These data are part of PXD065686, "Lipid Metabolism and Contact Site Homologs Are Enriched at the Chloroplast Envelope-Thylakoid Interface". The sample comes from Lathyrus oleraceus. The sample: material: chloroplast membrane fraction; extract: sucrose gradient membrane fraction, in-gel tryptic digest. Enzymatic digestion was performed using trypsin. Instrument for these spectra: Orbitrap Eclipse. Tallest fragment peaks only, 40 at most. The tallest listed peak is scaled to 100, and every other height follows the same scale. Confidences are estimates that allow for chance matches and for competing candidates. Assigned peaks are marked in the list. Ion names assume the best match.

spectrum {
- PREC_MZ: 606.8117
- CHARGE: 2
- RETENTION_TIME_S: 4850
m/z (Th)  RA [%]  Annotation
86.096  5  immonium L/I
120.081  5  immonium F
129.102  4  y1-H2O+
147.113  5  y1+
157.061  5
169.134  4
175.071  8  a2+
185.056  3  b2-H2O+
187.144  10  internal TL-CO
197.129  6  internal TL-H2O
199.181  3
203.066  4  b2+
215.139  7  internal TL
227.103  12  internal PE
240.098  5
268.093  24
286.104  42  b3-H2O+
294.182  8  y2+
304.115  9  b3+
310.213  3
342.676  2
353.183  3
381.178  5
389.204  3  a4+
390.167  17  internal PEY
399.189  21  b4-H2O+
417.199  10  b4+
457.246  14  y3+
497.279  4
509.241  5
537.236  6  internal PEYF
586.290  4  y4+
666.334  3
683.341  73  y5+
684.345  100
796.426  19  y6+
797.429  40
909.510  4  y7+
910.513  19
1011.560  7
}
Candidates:
1. DSTLIPEYFK (prob. 0.99)
Calculated mass: 1211.6074 Da; Error: +1.2 ppm; Matched intensity: 56%; Cleavages seen: 8 of 9; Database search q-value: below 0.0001; Order not fixed by the main ion series: D1-S2